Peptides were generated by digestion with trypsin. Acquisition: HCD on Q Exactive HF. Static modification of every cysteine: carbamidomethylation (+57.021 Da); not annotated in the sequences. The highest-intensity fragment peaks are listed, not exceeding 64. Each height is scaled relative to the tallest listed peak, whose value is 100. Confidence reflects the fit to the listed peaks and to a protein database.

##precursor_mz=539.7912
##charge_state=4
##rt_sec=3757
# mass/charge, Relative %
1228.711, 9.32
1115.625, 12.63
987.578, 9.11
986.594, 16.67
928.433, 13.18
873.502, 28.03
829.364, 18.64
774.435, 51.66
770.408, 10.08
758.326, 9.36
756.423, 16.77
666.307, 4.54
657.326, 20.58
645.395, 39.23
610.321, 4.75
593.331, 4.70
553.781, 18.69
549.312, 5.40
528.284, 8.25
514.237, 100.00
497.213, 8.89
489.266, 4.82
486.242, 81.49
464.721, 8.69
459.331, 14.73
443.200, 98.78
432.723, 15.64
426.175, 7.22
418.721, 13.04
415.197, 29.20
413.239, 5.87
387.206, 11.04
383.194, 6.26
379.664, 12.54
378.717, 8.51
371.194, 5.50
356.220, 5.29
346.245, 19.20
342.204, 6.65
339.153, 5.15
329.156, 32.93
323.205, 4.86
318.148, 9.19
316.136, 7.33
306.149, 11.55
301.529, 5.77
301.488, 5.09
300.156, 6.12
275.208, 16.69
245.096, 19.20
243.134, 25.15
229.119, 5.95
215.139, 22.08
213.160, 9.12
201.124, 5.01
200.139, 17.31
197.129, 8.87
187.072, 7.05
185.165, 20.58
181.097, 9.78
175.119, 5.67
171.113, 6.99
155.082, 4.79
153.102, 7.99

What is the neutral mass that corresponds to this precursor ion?
First m/z − 1.00728, then × 4: 2155.136 Da.

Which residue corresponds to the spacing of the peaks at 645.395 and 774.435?
The peaks are 129.040 apart, matching glutamate (E) with residue mass 129.043.

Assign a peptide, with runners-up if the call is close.
RGDNAPM[Oxidation]AVIELVEGEIAKK [99%]

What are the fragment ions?
internal AV	171.113
internal VI-CO	185.165
internal EG	187.072
internal AK	200.139
internal VE-CO	201.124
internal VI	213.160
internal IE-CO	215.139
internal VE	229.119
internal IE	243.134
internal PM[Oxidation]	245.096
y2	275.208
internal GEI	300.156
b6²⁺	306.149
internal M[Oxidation]AV	318.148
y6²⁺	323.205
b3	329.156
internal VIE	342.204
y3	346.245
internal IEL	356.220
internal GEIA	371.194
y7-H2O²⁺	378.717
b7²⁺	379.664
internal AVIE	413.239
b4-NH3	426.175
b4	443.200
y4	459.331
b9²⁺	464.721
a5	486.242
b5-NH3	497.213
b5	514.237
internal PM[Oxidation]AVI	528.284
y10-H2O²⁺	549.312
y6	645.395
internal PM[Oxidation]AVIE	657.326
y7-H2O	756.423
b7	758.326
y7	774.435
b8	829.364
y8	873.502
b9	928.433
y9	986.594
y10	1115.625
y11	1228.711

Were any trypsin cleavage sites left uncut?
2 skipped, after R1 and K19.

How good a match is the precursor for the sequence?
Theoretical m/z = 539.7900, thus error = +2.3 ppm.